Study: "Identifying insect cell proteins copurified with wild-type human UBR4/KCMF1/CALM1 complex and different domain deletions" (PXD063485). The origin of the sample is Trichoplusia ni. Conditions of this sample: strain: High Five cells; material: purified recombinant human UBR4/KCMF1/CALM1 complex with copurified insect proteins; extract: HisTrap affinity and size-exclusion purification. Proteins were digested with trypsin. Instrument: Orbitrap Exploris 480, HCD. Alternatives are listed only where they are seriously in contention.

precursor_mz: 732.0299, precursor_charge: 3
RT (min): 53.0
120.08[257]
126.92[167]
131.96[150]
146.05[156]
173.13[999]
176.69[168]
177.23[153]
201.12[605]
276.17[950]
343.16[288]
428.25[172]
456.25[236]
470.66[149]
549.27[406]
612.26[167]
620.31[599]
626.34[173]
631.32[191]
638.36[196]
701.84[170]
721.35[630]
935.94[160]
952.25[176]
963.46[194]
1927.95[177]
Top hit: TVLDNLLFNNSNQTASADTR, probability 90%
Mods: none | Elemental formula: C91H148N28O35 | Theoretical neutral mass: 2193.0662 Da | Error: +0.8 ppm | Bond coverage: 6 of 19 | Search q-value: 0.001 | Precursor neutral mass: 2193.068 Da
Interpreted peaks: 120.08 [Imm-F]; 173.13 [a2]; 201.12 [b2]; 276.17 [y2]; 343.16 [internal LDN]; 456.25 [internal LDNL]; 549.27 [y5]; 620.31 [y6]; 638.36 [b6-H2O]; 721.35 [y7]; 963.46 [y9]